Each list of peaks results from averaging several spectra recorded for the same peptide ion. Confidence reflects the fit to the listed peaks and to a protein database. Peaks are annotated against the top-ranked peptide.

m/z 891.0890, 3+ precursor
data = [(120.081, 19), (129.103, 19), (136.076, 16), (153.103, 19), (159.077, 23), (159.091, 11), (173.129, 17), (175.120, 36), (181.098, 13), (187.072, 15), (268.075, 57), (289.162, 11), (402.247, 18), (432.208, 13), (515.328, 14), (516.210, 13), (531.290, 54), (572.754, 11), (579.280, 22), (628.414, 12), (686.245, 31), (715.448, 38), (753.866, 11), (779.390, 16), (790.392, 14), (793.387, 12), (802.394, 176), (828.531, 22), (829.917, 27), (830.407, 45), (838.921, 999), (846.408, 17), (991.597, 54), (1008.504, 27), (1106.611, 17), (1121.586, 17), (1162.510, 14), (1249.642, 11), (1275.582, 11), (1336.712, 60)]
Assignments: 175.120 y1 +R, 289.162 y2 +N, 402.247 y3 +L, 515.328 y4 +I, 628.414 y5 +L, 715.448 y6 +S, 828.531 y7 +L, 991.597 y8 +Y, 1106.611 y9 +D, 1336.712 y11 +TE, 136.076 imm(Y)
Suggested sequence: CTKPESERM(ox)PC(cam)TEDYLSLILNR - 90%
PTMs: oxidation on M9 and carbamidomethylation on C11
Backbone bonds with an ion: 10 of 21
Order taken from the database: C1-C11, T12-E13

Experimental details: This one is from Escherichia coli. Method used for fragmentation: HCD.